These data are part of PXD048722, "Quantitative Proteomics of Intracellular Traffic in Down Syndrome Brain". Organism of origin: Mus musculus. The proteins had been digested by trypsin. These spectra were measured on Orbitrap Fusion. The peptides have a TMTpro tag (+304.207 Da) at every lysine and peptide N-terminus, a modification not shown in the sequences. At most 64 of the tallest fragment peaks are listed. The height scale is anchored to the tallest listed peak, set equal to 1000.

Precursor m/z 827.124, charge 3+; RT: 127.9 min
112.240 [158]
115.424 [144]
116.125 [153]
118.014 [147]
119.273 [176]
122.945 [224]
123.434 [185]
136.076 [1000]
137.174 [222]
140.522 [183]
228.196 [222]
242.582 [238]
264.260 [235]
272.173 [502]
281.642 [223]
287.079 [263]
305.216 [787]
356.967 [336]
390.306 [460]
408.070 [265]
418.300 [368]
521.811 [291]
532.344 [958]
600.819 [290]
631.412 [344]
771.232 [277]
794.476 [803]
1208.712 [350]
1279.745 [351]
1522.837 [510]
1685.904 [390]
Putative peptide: INVYYNEAAGNKYVPR [0.99]
Molecular formula: C101[13C]14H177N25[15N]4O31
Bonds covered: 8 of 15
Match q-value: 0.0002
Precursor neutral mass: 2478.350 Da
Explained peaks:
- Y immonium, 136.076
- b2, 532.344
- b4, 794.476
- whole tag, 305.216
- y11, 1522.837
- y2, 272.173
- a1, 390.306
- y12, 1685.904
- b1, 418.300
- y9, 1279.745
- y8, 1208.712
- b3, 631.412